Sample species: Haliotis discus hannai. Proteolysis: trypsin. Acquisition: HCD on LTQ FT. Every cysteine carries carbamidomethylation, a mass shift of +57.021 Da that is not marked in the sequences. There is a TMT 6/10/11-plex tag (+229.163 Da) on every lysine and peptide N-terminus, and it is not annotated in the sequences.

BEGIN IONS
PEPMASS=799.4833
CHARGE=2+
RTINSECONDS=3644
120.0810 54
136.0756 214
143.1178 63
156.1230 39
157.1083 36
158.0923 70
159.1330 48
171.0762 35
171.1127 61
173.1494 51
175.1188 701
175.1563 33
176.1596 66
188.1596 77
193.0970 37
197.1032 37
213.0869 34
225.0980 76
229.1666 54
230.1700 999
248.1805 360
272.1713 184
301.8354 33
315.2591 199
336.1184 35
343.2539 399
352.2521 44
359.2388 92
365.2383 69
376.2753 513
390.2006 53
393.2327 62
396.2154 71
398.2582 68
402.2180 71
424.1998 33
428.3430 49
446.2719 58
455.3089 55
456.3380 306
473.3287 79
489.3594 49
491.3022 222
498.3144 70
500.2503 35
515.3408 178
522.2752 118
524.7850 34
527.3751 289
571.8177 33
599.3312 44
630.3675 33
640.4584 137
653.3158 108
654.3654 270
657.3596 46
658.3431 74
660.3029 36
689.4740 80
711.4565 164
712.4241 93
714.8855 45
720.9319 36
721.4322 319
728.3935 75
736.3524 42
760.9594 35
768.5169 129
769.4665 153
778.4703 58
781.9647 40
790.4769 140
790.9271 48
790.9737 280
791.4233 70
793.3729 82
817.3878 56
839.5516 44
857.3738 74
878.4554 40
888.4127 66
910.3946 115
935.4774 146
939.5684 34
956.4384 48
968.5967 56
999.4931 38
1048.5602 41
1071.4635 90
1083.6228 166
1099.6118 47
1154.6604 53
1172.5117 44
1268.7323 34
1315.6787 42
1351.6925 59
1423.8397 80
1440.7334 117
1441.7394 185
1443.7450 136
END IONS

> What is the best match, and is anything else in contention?
LLALQAEN(deam)ALRR (prob. 99%)

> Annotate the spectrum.
cleaved tag 230.1700, y1 175.1188, b1 343.2539, b2 456.3380, b3 527.3751, precursor-NH3++ 790.9737, a1 315.2591, y4 515.3408, b8 1083.6228, precursor-H2O++ 790.4769, b4 640.4584, b5 768.5169, b11++ 712.4241, b11 1423.8397, y1-NH3 158.0923, y4-NH3 498.3144, b7 968.5967, b9 1154.6604, a2 428.3430, b6 839.5516, y1-H2O 157.1083, y5 630.3675, y10++ 571.8177

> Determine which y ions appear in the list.
y1, y4, y5 and y10.

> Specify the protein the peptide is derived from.
Hemocyanin type 1 (A0A7R6RYX0), residues 924 to 935.

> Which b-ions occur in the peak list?
b1, b2, b3, b4, b5, b6, b7, b8, b9 and b11.

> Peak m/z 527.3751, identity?
m/z 527.3751: b3, the first 3 residues (LLA), charge 1+.